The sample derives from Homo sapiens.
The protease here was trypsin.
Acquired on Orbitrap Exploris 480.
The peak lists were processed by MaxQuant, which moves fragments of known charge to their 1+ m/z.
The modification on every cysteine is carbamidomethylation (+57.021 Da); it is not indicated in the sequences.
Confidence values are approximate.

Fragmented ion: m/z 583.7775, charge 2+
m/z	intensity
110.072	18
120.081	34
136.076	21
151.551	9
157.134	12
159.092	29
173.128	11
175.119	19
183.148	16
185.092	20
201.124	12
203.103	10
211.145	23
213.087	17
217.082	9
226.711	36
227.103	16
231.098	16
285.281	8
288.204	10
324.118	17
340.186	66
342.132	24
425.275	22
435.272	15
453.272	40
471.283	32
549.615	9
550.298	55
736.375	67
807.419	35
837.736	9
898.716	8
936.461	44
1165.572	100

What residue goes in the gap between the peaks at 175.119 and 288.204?
It works out to 113.085, which fits leucine or isoleucine (L/I) (residue mass 113.084).

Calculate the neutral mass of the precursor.
Taking the proton mass 1.00728 off the m/z and then multiplying by 2 gives 1165.540 Da.

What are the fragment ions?
175.119 -> y1 +R, 288.204 -> y2 +L, 435.272 -> y3 +F, 550.298 -> y4 +D, 736.375 -> y5 +W, 807.419 -> y6 +A, 936.461 -> y7 +E, 231.098 -> b2 +ET, 213.087 -> b2-H2O, 342.132 -> b3-H2O, 203.103 -> a2, 120.081 -> immonium F, 159.092 -> immonium W

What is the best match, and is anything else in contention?
ETEAWDFLR
Probability correct: 0.99